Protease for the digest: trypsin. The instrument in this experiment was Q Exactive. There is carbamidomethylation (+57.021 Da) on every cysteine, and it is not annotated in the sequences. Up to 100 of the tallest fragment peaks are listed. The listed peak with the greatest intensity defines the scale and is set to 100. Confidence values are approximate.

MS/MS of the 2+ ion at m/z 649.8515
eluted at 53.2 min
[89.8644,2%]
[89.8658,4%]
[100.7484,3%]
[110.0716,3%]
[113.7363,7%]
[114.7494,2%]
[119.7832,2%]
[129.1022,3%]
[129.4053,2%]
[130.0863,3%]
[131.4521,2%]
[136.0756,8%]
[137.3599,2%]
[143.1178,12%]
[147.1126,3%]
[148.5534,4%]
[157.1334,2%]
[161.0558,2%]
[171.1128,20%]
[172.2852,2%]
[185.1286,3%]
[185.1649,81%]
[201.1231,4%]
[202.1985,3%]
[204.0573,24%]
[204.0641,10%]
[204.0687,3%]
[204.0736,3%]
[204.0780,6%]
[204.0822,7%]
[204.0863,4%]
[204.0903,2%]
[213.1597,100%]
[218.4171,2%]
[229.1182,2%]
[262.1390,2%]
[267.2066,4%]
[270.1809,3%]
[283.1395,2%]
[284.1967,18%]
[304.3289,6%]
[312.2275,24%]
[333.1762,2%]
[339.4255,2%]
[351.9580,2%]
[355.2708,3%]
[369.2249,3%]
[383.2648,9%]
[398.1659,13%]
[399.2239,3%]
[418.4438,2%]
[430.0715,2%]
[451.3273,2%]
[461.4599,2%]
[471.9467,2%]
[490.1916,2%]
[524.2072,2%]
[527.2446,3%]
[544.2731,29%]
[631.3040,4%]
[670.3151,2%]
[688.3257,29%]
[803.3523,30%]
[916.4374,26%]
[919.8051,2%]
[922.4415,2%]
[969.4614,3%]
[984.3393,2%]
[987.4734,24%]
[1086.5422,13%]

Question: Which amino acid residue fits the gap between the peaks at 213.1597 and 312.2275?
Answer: It works out to 99.0678, which fits valine (V) (residue mass 99.0684).

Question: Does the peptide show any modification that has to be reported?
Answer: No, nothing to report.

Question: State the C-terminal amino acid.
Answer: Lysine, written K.

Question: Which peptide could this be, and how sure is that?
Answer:
- VLVALDGSPNADK 99%

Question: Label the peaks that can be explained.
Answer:
147.1126: y1
262.1390: y2
333.1762: y3
544.2731: y5
631.3040: y6
688.3257: y7
803.3523: y8
916.4374: y9
987.4734: y10
1086.5422: y11
213.1597: b2
312.2275: b3
383.2648: b4
129.1022: y1-H2O
130.0863: y1-NH3
527.2446: y5-NH3
670.3151: y7-H2O
969.4614: y10-H2O
185.1649: a2
355.2708: a4
143.1178: int(VA-CO)
157.1334: int(AL-CO)
171.1128: int(VA)
185.1286: int(AL)
201.1231: int(LD-CO)
229.1182: int(LD)
283.1395: int(PNA)
284.1967: int(LVA)
398.1659: int(PNAD)
399.2239: int(VALD)

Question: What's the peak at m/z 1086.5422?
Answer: The m/z 1086.5422 peak is y11, meaning the last 11 residues (VALDGSPNADK), charge 1+.

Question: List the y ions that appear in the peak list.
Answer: y1, y2, y3, y5, y6, y7, y8, y9, y10 and y11.

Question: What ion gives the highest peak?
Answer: The ion at m/z 213.1597 is b2, corresponding to the first 2 residues (VL), charge 1+.